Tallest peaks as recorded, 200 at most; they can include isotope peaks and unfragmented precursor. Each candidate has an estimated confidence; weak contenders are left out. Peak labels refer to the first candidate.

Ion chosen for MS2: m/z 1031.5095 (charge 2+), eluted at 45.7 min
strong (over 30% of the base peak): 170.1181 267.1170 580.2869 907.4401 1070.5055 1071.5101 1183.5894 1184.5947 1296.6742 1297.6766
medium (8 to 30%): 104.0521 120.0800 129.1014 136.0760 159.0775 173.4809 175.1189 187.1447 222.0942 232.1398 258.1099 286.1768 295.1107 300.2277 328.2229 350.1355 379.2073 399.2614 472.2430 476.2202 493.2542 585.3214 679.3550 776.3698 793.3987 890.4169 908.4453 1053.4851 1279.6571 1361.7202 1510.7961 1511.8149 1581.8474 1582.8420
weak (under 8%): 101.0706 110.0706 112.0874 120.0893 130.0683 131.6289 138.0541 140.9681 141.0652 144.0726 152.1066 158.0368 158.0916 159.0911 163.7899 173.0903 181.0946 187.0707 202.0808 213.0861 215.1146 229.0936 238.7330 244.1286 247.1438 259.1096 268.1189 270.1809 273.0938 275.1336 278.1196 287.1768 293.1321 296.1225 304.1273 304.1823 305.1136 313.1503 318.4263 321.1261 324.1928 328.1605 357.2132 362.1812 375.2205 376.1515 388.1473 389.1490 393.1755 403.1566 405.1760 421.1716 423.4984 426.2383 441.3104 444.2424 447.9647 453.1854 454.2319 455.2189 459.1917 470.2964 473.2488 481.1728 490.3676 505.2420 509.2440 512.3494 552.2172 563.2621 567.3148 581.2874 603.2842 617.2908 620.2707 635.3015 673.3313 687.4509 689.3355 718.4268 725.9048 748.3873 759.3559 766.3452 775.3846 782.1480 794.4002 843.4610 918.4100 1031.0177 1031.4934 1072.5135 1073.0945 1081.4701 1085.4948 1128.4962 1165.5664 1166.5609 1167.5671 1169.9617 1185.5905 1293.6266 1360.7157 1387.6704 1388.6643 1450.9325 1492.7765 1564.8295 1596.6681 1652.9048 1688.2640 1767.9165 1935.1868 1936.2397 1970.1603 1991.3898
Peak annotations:
immonium M 104.0521
immonium R-NH3 112.0874
immonium F 120.0800
immonium Y 136.0760
y1-NH3 158.0916
int DA-CO 159.0775
y1 175.1189
int DA 187.0707
int SN 202.0808
y2-NH3 215.1146
int NN 229.0936
y2 232.1398
int DAA 258.1099
a2 267.1170
a2 isotope 268.1189
int AK[hydroxyisobutyryl] 286.1768
b2 295.1107
int K[hydroxyisobutyryl]L-CO 300.2277
int NNV 328.1605
int K[hydroxyisobutyryl]L 328.2229
int YDA 350.1355
int AAK[hydroxyisobutyryl] 357.2132
y3-NH3 362.1812
y3 379.2073
int AK[hydroxyisobutyryl]L 399.2614
int YDAA 421.1716
int K[hydroxyisobutyryl]LL 441.3104
a4 453.1854
y8++ 454.2319
int AAK[hydroxyisobutyryl]L 470.2964
int DAAK[hydroxyisobutyryl] 472.2430
int DAAK[hydroxyisobutyryl] isotope 473.2488
y4-NH3 476.2202
b4 481.1728
y4 493.2542
int LYNN 505.2420
int AK[hydroxyisobutyryl]LL 512.3494
b5 552.2172
y5-NH3 563.2621
y5 580.2869
y5 isotope 581.2874
y6 679.3550
b6 766.3452
y7-H2O 775.3846
y7-NH3 776.3698
y7 793.3987
y7 isotope 794.4002
y8-NH3 890.4169
y8 907.4401
y8 isotope 908.4453
y9-NH3 1053.4851
y9 1070.5055
y9 isotope 1071.5101
y9 2nd isotope 1072.5135
y10-H2O 1165.5664
y10-NH3 1166.5609
y10-NH3 isotope 1167.5671
y10 1183.5894
y10 isotope 1184.5947
y10 2nd isotope 1185.5905
y11-NH3 1279.6571
y11 1296.6742
y11 isotope 1297.6766
y12-H2O 1492.7765
y12 1510.7961
y13-NH3 1564.8295
y13 1581.8474
y13 isotope 1582.8420
y14 1652.9048
y15 1767.9165
Shortlist:
* MYDAAK[hydroxyisobutyryl]LLYNNVSNFGR [probable, 90%]
Monoisotopic mass: 2060.9990 Da
Precursor mass error: +2.7 ppm
Bonds covered: 15 of 16
Stretches of unproven order: M1-Y2

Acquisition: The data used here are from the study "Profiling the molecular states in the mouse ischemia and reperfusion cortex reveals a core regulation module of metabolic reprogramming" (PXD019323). Material from Mus musculus was analysed. The peptides result from digestion with trypsin. The fragmentation method was HCD, and the measurements were made on Q Exactive Plus.